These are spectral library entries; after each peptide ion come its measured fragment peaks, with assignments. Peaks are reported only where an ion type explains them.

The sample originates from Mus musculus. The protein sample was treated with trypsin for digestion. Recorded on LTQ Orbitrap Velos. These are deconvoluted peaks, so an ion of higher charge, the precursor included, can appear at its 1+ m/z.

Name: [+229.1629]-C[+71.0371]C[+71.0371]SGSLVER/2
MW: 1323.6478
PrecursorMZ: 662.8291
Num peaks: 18
112.086 3 Imm-R-NH3
158.092 4 y1-NH3
175.119 38 y1
230.170 19 whole tag
287.136 3 y2-NH3
376.220 8 a1
404.217 8 b1
665.293 4 b3
722.319 4 b4
747.402 4 y7
781.351 4 a5
791.337 4 b5-H2O
809.349 25 b5
904.431 3 b6-H2O
921.448 9 y8
922.433 26 b6
1021.504 7 b7
1324.653 100 prec
Conf.: confident

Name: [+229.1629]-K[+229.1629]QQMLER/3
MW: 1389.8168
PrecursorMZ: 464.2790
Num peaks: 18
104.053 7 Imm-M
112.087 10 Imm-R-NH3
158.093 14 y1-NH3
175.120 100 y1
226.120 9 y5^3
230.171 32 whole tag
294.219 9 b1^2
304.160 6 y2
358.249 15 b2^2
548.290 9 y4
559.436 9 a1
804.400 7 y6
815.542 6 a3
843.551 22 b3
974.588 33 b4
1087.671 34 b5
1188.727 14 a6
1216.715 51 b6
Conf.: confident

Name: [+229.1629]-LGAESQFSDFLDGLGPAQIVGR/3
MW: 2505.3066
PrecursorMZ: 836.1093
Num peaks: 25
120.081 70 Imm-F
175.119 4 y1
226.117 3 GPA internal
230.171 4 whole tag
232.141 19 y2
331.210 10 y3
350.136 6 FSD internal
370.726 8 y7^2
399.233 4 y8^2
444.290 7 y4
541.797 3 y11^2
600.357 23 b4
643.397 5 y6
687.397 6 b5
740.442 47 y7
797.464 100 y8
815.449 48 b6
962.512 25 b7
967.572 34 y10
1049.536 7 b8
1082.596 39 y11
1164.574 55 b9
1195.700 10 y12
1311.647 13 b10
1596.762 10 b13
Conf.: confident